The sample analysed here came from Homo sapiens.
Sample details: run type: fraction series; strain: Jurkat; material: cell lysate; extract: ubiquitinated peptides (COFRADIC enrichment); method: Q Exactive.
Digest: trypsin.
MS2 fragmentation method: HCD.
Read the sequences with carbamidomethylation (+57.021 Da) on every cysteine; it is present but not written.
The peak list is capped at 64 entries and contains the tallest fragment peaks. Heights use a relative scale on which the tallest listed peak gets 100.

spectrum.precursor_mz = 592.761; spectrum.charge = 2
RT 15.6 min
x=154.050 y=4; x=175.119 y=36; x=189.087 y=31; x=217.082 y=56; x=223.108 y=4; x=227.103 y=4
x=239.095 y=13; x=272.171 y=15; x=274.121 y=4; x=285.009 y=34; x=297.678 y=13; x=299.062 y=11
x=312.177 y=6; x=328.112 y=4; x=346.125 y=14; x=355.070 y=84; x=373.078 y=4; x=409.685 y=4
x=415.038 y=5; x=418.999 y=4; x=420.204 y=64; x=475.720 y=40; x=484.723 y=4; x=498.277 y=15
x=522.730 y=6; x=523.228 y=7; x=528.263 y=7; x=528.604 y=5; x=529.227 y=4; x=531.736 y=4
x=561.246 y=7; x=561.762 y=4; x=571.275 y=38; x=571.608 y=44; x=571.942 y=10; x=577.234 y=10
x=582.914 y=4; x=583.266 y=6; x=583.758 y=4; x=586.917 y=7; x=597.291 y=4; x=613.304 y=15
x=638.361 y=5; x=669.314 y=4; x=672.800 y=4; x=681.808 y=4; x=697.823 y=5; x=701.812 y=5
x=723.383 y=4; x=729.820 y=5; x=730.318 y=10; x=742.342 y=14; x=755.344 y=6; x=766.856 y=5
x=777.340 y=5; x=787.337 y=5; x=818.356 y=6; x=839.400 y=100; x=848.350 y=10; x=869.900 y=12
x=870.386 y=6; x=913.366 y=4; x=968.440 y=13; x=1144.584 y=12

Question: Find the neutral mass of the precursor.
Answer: Subtract 1.00728 from the m/z and multiply the result by 2: 1183.507 Da.

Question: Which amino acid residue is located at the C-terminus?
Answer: Arginine [R].

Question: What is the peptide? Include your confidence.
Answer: SEEPEDSVHR, 99%

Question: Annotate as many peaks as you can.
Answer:
- 175.119: y1
- 189.087: a2
- 217.082: b2
- 227.103: internal EP
- 312.177: y2
- 328.112: b3-H2O
- 346.125: b3
- 420.204: y7++
- 475.720: y8-H2O++
- 484.723: y8++
- 498.277: y4
- 583.758: precursor-H2O++
- 613.304: y5
- 742.342: y6
- 839.400: y7
- 968.440: y8

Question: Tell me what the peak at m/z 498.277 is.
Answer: The peak at m/z 498.277 belongs to y4, i.e. the last 4 residues (SVHR), charge 1+.